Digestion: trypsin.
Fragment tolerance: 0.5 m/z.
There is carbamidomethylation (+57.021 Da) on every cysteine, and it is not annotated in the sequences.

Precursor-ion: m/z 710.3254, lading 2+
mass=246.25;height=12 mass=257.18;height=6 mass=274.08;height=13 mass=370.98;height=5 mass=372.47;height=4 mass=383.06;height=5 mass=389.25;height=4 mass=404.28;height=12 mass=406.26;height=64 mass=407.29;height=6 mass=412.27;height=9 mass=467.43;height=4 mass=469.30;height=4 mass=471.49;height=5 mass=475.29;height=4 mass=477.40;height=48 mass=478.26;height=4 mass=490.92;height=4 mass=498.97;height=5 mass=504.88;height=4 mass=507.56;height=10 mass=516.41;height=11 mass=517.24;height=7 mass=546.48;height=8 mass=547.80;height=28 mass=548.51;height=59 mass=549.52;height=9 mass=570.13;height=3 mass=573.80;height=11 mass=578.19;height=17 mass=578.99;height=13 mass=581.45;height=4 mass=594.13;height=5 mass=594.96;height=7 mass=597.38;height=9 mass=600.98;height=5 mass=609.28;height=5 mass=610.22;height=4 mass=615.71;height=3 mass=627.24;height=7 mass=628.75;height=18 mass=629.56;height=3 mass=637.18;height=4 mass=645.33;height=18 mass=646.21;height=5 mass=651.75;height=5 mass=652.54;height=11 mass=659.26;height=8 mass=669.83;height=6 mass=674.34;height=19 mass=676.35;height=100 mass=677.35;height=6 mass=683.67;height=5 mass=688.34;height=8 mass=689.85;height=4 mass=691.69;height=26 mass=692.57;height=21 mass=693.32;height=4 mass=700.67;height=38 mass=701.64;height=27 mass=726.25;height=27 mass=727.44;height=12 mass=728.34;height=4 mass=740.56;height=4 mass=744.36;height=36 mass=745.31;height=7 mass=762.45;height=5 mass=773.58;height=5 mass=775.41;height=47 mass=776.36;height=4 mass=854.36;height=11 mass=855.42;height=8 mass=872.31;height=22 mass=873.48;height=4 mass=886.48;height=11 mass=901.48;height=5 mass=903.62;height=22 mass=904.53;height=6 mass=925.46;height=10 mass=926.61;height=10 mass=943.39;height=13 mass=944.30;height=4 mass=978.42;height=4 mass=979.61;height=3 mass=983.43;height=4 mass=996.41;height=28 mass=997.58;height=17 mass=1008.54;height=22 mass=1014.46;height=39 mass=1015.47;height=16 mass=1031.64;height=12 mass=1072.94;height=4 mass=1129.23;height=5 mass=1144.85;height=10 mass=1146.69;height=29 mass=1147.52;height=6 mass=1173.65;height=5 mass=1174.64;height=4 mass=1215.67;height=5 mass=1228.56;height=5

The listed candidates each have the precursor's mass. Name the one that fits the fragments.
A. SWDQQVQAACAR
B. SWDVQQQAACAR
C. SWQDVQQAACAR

Answer: A, SWDQQVQAACAR. A count of matched b and y ions gives 20 for A, 16 for B and 15 for C.

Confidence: 0.99
Identified fragments: 406.26 -> y3; 477.40 -> y4; 548.51 -> y5; 676.35 -> y6; 775.41 -> y7; 903.62 -> y8; 1031.64 -> y9; 516.41 -> y9^2; 1146.69 -> y10; 573.80 -> y10^2; 274.08 -> b2; 645.33 -> b5; 744.36 -> b6; 872.31 -> b7; 943.39 -> b8; 1014.46 -> b9; 659.26 -> y6-17; 886.48 -> y8-17; 627.24 -> b5-18; 726.25 -> b6-18; 854.36 -> b7-18; 925.46 -> b8-18; 996.41 -> b9-18; 1228.56 -> b11-17; 246.25 -> y2 or a2; 407.29 -> y3 isotope; 478.26 -> y4 isotope; 549.52 -> y5 isotope; 646.21 -> b5 isotope; 677.35 -> y6 isotope; 727.44 -> b6-18 isotope; 745.31 -> b6 isotope; 776.36 -> y7 isotope; 873.48 -> b7 isotope; 904.53 -> y8 isotope; 944.30 -> b8 isotope; 997.58 -> b9-18 isotope; 1015.47 -> b9 isotope; 1147.52 -> y10 isotope